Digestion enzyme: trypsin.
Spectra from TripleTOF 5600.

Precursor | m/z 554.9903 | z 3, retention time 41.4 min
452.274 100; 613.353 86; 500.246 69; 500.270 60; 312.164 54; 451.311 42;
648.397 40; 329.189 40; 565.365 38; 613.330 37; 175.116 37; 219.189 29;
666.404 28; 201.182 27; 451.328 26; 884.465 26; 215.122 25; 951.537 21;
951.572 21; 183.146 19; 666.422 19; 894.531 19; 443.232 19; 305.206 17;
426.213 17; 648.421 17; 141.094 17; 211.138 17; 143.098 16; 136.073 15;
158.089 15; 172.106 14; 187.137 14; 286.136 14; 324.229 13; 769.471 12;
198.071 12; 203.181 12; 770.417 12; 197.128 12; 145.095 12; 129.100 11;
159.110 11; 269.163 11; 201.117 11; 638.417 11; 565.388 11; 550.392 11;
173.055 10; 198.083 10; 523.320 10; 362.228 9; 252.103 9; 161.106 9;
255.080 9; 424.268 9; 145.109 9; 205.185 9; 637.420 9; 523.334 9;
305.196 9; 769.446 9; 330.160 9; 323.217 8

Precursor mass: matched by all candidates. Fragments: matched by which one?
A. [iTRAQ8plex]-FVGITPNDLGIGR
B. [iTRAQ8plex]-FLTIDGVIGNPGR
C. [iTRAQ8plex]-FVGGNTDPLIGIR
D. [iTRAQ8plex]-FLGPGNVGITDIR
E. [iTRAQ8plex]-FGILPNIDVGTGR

[iTRAQ8plex]-FLTIDGVIGNPGR, candidate B.

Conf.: very strong
Ions assigned:
- 452.274: b1
- 613.353: y6
- 500.246: y5
- 312.164: y3-NH3
- 648.397: b3-H2O
- 329.189: y3
- 565.365: b2
- 175.116: y1
- 666.404: b3
- 884.465: y9
- 951.537: b6
- 894.531: b5
- 443.232: y4
- 426.213: y4-NH3
- 158.089: y1-NH3
- 286.136: internal-IDG
- 638.417: a3
- 769.446: y8